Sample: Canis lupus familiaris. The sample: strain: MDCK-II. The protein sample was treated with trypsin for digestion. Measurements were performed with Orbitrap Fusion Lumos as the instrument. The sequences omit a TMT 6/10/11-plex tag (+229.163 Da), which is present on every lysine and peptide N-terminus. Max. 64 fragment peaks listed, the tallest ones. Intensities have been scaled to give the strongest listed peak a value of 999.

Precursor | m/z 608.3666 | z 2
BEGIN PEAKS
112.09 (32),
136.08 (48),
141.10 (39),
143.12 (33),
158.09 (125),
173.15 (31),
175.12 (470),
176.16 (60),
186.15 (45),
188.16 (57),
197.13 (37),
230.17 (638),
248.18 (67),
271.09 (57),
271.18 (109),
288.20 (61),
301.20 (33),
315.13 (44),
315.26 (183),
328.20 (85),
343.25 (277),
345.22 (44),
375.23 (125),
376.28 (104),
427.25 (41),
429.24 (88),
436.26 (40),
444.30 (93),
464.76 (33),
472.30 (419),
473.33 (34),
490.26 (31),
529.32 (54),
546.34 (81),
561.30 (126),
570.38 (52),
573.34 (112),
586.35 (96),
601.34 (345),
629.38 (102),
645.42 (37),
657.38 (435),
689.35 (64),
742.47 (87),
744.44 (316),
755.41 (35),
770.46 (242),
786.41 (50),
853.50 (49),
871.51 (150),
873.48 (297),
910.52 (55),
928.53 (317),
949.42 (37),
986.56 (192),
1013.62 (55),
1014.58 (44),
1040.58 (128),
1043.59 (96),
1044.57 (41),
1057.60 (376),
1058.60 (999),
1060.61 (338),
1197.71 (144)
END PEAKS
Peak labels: 112.09: immonium R-NH3, 158.09: y1-NH3, 175.12: y1, 230.17: tag ion, 271.18: y2-NH3, 288.20: y2, 315.13: int(EGQ), 315.26: a1, 328.20: y3-NH3, 343.25: b1, 345.22: y3, 429.24: y4-NH3, 444.30: a2, 472.30: b2, 529.32: b3, 629.38: a4, 657.38: b4, 742.47: a5, 744.44: y7, 770.46: b5, 853.50: b6-H2O, 871.51: b6, 873.48: y8, 910.52: b7-H2O, 928.53: b7
Ranking: {"LEGQLTGLR": "almost certain, 99%"}
Molecular formula: C50[13C]4H95N14[15N]O16 | Error: +0.1 ppm | Backbone bonds with an ion: 8 of 8 | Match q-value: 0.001 | Species: Canis lupus | Measured neutral mass: 1214.719 Da | Order not shown by the fragments: none